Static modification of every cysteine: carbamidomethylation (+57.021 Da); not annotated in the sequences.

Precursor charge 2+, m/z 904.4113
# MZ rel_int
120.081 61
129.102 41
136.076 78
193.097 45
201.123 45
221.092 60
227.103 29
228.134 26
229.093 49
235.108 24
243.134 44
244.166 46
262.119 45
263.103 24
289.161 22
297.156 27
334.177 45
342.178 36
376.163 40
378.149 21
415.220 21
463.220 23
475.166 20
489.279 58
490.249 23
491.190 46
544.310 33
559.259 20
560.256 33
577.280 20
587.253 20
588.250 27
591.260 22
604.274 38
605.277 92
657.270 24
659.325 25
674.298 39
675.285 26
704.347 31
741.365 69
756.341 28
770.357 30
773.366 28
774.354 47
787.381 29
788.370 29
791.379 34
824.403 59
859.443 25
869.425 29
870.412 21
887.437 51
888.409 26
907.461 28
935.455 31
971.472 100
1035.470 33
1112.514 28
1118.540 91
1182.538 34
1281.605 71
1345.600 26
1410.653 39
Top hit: GYLEYFFM[+15.9949]HDSIGGR, probability 99%
Molecular formula: C83H114N20O24S | Matched intensity: 41% | Backbone bonds with an ion: 9 of 14 | Stretches of unproven order: G1-Y2, H9-D10, S11-I12, G13-R15
Fragment ions: 289.16 (y3), 489.28 (y5), 741.37 (y7), 888.41 (y8), 1035.47 (y9), 1182.54 (y10), 1345.60 (y11), 221.09 (b2), 334.18 (b3), 463.22 (b4), 824.40 (y8-CH4SO), 971.47 (y9-CH4SO), 1118.54 (y10-CH4SO), 1281.61 (y11-CH4SO), 1410.65 (y12-CH4SO), 193.10 (a2), 228.13 (int IGG), 587.25 (int EYFF), 120.08 (immonium F), 136.08 (immonium Y)

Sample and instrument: Species sampled: Borreliella burgdorferi. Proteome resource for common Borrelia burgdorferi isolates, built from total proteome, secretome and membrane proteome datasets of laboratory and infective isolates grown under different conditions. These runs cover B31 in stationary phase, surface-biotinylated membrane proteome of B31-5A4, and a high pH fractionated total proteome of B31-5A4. Conditions of this sample: run type: fraction series; strain: B31-5A4; extract: total proteome, high pH reversed-phase fractionation; fraction: fraction 11.